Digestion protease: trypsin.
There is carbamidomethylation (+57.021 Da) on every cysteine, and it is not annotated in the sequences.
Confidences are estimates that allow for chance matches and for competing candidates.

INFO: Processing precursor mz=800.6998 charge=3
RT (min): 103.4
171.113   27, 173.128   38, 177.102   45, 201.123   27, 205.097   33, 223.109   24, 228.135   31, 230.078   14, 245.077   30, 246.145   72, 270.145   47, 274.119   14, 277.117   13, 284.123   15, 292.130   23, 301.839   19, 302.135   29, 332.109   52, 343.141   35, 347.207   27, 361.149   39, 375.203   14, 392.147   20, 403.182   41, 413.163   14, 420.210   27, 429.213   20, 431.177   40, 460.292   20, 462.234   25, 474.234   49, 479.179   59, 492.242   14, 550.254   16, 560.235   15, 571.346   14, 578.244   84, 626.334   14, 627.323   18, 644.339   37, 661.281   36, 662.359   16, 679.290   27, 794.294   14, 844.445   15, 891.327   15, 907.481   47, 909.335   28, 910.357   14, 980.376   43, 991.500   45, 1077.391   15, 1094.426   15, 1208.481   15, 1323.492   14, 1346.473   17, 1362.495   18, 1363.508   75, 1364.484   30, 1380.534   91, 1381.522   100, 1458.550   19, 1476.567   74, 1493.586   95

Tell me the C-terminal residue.
Asparagine, N.

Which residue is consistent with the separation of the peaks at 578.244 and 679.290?
Observed difference: 101.046. Matching residue: threonine (T). Residue mass: 101.048.

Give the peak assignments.
246.145 -> y2 +IN, 420.210 -> y4 +SS, 907.481 -> y9, 302.135 -> b3 +VSD, 431.177 -> b4 +E, 578.244 -> b5 +F, 679.290 -> b6 +T, 909.335 -> b8 +DD, 980.376 -> b9 +A, 1094.426 -> b10 +N, 1208.481 -> b11 +N, 1323.492 -> b12 +D, 1380.534 -> b13 +G, 1493.586 -> b14 +L, 228.135 -> y2-H2O, 403.182 -> y4-NH3, 550.254 -> y5-NH3, 284.123 -> b3-H2O, 413.163 -> b4-H2O, 560.235 -> b5-H2O, 661.281 -> b6-H2O, 891.327 -> b8-H2O, 1077.391 -> b10-NH3, 1362.495 -> b13-H2O, 1363.508 -> b13-NH3, 1476.567 -> b14-NH3, 171.113 -> int. GL, 173.128 -> int. SI-CO, 177.102 -> int. GF-CO, 201.123 -> int. SI, 205.097 -> int. GF, 230.078 -> int. ND, 245.077 -> int. DE, 274.119 -> int. GFS-H2O, 277.117 -> int. EF, 292.130 -> int. GFS, 332.109 -> int. SDE, 375.203 -> int. GLGF, 392.147 -> int. DEF, 479.179 -> int. SDEF

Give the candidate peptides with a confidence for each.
{"VSDEFTDDANNDGLLGLGFSSIN": "confident, 99%"}

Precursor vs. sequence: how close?
Calc. m/z 800.6994, error +0.5 ppm.

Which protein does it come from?
Peptidase A1 domain-containing protein (SMACR_00270, A0A8S9A7C2), residues 194 to 216.

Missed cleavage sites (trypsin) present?
No missed cleavages.